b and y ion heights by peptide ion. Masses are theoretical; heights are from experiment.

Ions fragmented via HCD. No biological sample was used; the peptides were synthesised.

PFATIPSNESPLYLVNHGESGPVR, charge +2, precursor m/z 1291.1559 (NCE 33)
mz: 175.1190; rel_int: 17; ion: y1+
mz: 245.1284; rel_int: 92; ion: b2+
mz: 316.1656; rel_int: 100; ion: b3+
mz: 417.2133; rel_int: 99; ion: b4+
mz: 515.2936; rel_int: 24; ion: y5+
mz: 701.3577; rel_int: 33; ion: y7+
mz: 838.4166; rel_int: 33; ion: y8+
mz: 952.4595; rel_int: 56; ion: y9+
mz: 1026.5109; rel_int: 50; ion: y19++
mz: 1051.5280; rel_int: 49; ion: y10+
mz: 1164.6119; rel_int: 28; ion: y11+
mz: 1537.8121; rel_int: 53; ion: y14+

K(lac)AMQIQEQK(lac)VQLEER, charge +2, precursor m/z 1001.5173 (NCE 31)
mz: 175.1190; rel_int: 31; ion: y1+
mz: 272.1605; rel_int: 100; ion: b2+
mz: 304.1616; rel_int: 24; ion: y2+
mz: 403.2010; rel_int: 56; ion: b3+
mz: 433.2041; rel_int: 30; ion: y3+
mz: 531.2595; rel_int: 29; ion: b4+
mz: 546.2882; rel_int: 65; ion: y4+
mz: 615.3134; rel_int: 9; ion: b9++
mz: 644.3436; rel_int: 59; ion: b5+
mz: 674.3468; rel_int: 47; ion: y5+
mz: 736.3912; rel_int: 20; ion: y11++
mz: 772.4022; rel_int: 6; ion: b6+
mz: 773.4152; rel_int: 45; ion: y6+
mz: 901.4448; rel_int: 15; ion: b7+
mz: 901.4593; rel_int: 15; ion: y14++
mz: 973.5313; rel_int: 29; ion: y7+
mz: 1101.5898; rel_int: 17; ion: y8+
mz: 1230.6324; rel_int: 54; ion: y9+
mz: 1328.6879; rel_int: 7; ion: b10+
mz: 1358.6910; rel_int: 83; ion: y10+
mz: 1456.7465; rel_int: 4; ion: b11+
mz: 1471.7751; rel_int: 29; ion: y11+
mz: 1599.8336; rel_int: 10; ion: y12+
mz: 1698.8730; rel_int: 1; ion: b13+
mz: 1730.8741; rel_int: 1; ion: y13+
mz: 1801.9113; rel_int: 3; ion: y14+

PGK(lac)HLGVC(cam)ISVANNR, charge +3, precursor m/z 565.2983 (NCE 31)
mz: 155.0815; rel_int: 12; ion: b2+
mz: 175.1190; rel_int: 62; ion: y1+
mz: 202.1060; rel_int: 2; ion: y3++
mz: 246.6319; rel_int: 4; ion: b4++
mz: 287.1588; rel_int: 15; ion: y5++
mz: 289.1619; rel_int: 10; ion: y2+
mz: 330.6748; rel_int: 5; ion: y6++
mz: 331.6847; rel_int: 19; ion: b6++
mz: 355.1976; rel_int: 7; ion: b3+
mz: 381.2189; rel_int: 19; ion: b7++
mz: 403.2048; rel_int: 22; ion: y3+
mz: 474.2419; rel_int: 52; ion: y4+
mz: 492.2565; rel_int: 12; ion: b4+
mz: 561.2922; rel_int: 3; ion: b10++
mz: 573.3104; rel_int: 30; ion: y5+
mz: 601.8192; rel_int: 30; ion: y11++
mz: 605.3406; rel_int: 2; ion: b5+
mz: 660.3423; rel_int: 100; ion: y6+
mz: 662.3621; rel_int: 15; ion: b6+
mz: 761.4304; rel_int: 26; ion: b7+
mz: 773.4265; rel_int: 28; ion: y7+
mz: 921.4611; rel_int: 1; ion: b8+
mz: 1032.5255; rel_int: 1; ion: y9+
mz: 1089.5470; rel_int: 1; ion: y10+

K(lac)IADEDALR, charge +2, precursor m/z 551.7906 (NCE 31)
mz: 175.1190; rel_int: 13; ion: y1+
mz: 288.2030; rel_int: 3; ion: y2+
mz: 314.2074; rel_int: 13; ion: b2+
mz: 359.2401; rel_int: 8; ion: y3+
mz: 359.6719; rel_int: 1; ion: y6++
mz: 372.6742; rel_int: 1; ion: b6++
mz: 385.2445; rel_int: 5; ion: b3+
mz: 395.1905; rel_int: 1; ion: y7++
mz: 451.7325; rel_int: 1; ion: y8++
mz: 474.2671; rel_int: 5; ion: y4+
mz: 500.2715; rel_int: 1; ion: b4+
mz: 603.3097; rel_int: 12; ion: y5+
mz: 718.3366; rel_int: 15; ion: y6+
mz: 744.3410; rel_int: 1; ion: b6+
mz: 789.3737; rel_int: 100; ion: y7+
mz: 902.4578; rel_int: 15; ion: y8+
mz: 928.4622; rel_int: 1; ion: b8+

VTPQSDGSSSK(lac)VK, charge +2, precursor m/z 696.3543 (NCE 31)
mz: 147.1128; rel_int: 7; ion: y1+
mz: 201.1234; rel_int: 9; ion: b2+
mz: 246.1812; rel_int: 4; ion: y2+
mz: 298.1761; rel_int: 1; ion: b3+
mz: 354.2003; rel_int: 1; ion: y6++
mz: 426.2347; rel_int: 1; ion: b4+
mz: 440.2245; rel_int: 1; ion: y8++
mz: 446.2973; rel_int: 1; ion: y3+
mz: 513.2667; rel_int: 1; ion: b5+
mz: 533.3293; rel_int: 3; ion: y4+
mz: 547.7698; rel_int: 2; ion: y10++
mz: 596.2962; rel_int: 100; ion: y11++
mz: 620.3614; rel_int: 4; ion: y5+
mz: 628.2937; rel_int: 1; ion: b6+
mz: 646.8201; rel_int: 8; ion: y12++
mz: 707.3934; rel_int: 2; ion: y6+
mz: 764.4149; rel_int: 13; ion: y7+
mz: 879.4418; rel_int: 8; ion: y8+
mz: 946.4113; rel_int: 1; ion: b10+
mz: 966.4738; rel_int: 45; ion: y9+
mz: 1094.5323; rel_int: 8; ion: y10+
mz: 1191.5852; rel_int: 13; ion: y11+
mz: 1292.6328; rel_int: 1; ion: y12+

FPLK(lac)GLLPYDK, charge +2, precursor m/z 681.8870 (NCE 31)
mz: 147.1128; rel_int: 75; ion: y1+
mz: 245.1284; rel_int: 59; ion: b2+
mz: 262.1397; rel_int: 43; ion: y2+
mz: 358.2125; rel_int: 8; ion: b3+
mz: 503.2844; rel_int: 9; ion: y8++
mz: 522.2559; rel_int: 100; ion: y4+
mz: 558.3286; rel_int: 30; ion: b4+
mz: 559.8264; rel_int: 5; ion: y9++
mz: 608.3528; rel_int: 57; ion: y10++
mz: 615.3501; rel_int: 1; ion: b5+
mz: 635.3399; rel_int: 9; ion: y5+
mz: 728.4341; rel_int: 12; ion: b6+
mz: 748.4240; rel_int: 9; ion: y6+
mz: 805.4454; rel_int: 43; ion: y7+
mz: 841.5182; rel_int: 25; ion: b7+
mz: 1005.5615; rel_int: 10; ion: y8+
mz: 1118.6456; rel_int: 15; ion: y9+
mz: 1215.6984; rel_int: 1; ion: y10+
mz: 1216.6613; rel_int: 2; ion: b10+

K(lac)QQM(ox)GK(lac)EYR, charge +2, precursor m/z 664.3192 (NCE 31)
mz: 175.1190; rel_int: 36; ion: y1+
mz: 329.1819; rel_int: 100; ion: b2+
mz: 338.1823; rel_int: 53; ion: y2+
mz: 362.6848; rel_int: 1; ion: y5++
mz: 431.2104; rel_int: 1; ion: b6++
mz: 436.2025; rel_int: 3; ion: y6++
mz: 457.2405; rel_int: 33; ion: b3+
mz: 467.2249; rel_int: 36; ion: y3+
mz: 495.7317; rel_int: 1; ion: b7++
mz: 500.2318; rel_int: 6; ion: y7++
mz: 564.2611; rel_int: 5; ion: y8++
mz: 604.2759; rel_int: 8; ion: b4+
mz: 661.2974; rel_int: 3; ion: b5+
mz: 667.3409; rel_int: 11; ion: y4+
mz: 724.3624; rel_int: 65; ion: y5+
mz: 861.4135; rel_int: 2; ion: b6+
mz: 871.3978; rel_int: 37; ion: y6+
mz: 990.4561; rel_int: 2; ion: b7+
mz: 999.4564; rel_int: 83; ion: y7+
mz: 1127.5150; rel_int: 19; ion: y8+
mz: 1153.5194; rel_int: 1; ion: b8+

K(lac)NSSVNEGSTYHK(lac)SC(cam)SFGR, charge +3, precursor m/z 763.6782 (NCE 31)
mz: 175.1190; rel_int: 28; ion: y1+
mz: 232.1404; rel_int: 17; ion: y2+
mz: 315.1663; rel_int: 100; ion: b2+
mz: 379.2088; rel_int: 12; ion: y3+
mz: 402.1983; rel_int: 52; ion: b3+
mz: 466.2408; rel_int: 4; ion: y4+
mz: 489.2303; rel_int: 7; ion: b4+
mz: 688.8075; rel_int: 4; ion: b12++
mz: 702.3417; rel_int: 4; ion: b6+
mz: 729.8251; rel_int: 19; ion: y12++
mz: 831.3843; rel_int: 5; ion: b7+
mz: 1057.9579; rel_int: 23; ion: b18++
mz: 1239.5488; rel_int: 6; ion: b11+
mz: 1376.6077; rel_int: 1; ion: b12+
mz: 1458.6431; rel_int: 14; ion: y12+

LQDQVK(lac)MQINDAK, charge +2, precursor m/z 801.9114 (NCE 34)
mz: 147.1128; rel_int: 42; ion: y1+
mz: 218.1499; rel_int: 40; ion: y2+
mz: 242.1499; rel_int: 73; ion: b2+
mz: 333.1768; rel_int: 9; ion: y3+
mz: 357.1768; rel_int: 26; ion: b3+
mz: 447.2198; rel_int: 80; ion: y4+
mz: 560.3038; rel_int: 42; ion: y5+
mz: 688.3624; rel_int: 27; ion: y6+
mz: 819.4029; rel_int: 67; ion: y7+
mz: 1019.5190; rel_int: 100; ion: y8+
mz: 1118.5874; rel_int: 39; ion: y9+
mz: 1361.6730; rel_int: 42; ion: y11+